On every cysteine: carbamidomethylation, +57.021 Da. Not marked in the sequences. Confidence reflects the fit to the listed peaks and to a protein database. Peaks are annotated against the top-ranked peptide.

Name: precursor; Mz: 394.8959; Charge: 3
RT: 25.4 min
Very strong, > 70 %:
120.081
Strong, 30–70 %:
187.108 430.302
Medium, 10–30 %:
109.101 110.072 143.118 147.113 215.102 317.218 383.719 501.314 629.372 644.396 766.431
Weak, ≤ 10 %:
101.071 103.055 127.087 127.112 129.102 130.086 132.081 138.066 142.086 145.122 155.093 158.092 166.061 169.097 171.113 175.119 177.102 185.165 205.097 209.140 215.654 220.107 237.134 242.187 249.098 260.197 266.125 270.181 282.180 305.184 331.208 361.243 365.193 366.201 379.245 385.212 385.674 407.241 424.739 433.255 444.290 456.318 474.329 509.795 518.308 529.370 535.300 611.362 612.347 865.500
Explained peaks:
175.119	y1 +R
331.208	y3 +GV
444.290	y4 +L
501.314	y5 +G
629.372	y6 +Q
766.431	y7 +H
383.719	y7^2
865.500	y8 +V
433.255	y8^2
518.308	y10^2 +GI
205.097	b2 +FG
158.092	y1-NH3
612.347	y6-NH3
424.739	y8-NH3^2
509.795	y10-NH3^2
177.102	a2
270.181	internal GIV
365.193	internal VHQ
407.241	internal GIVH
101.071	imm Q
110.072	imm H
120.081	imm F
Call: FGIVHQGLGVR, 99%
PTMs: none; Elemental formula: C54H87N17O13; Calculated mass: 1181.6669 Da; Precursor mass error: -0.9 ppm; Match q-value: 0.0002

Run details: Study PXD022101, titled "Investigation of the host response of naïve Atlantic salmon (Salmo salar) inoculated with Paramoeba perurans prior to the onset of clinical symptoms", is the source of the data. The material is from Salmo salar. Sample details: material: blood serum. The sample was digested using trypsin. Spectra from Q Exactive, fragmentation method HCD.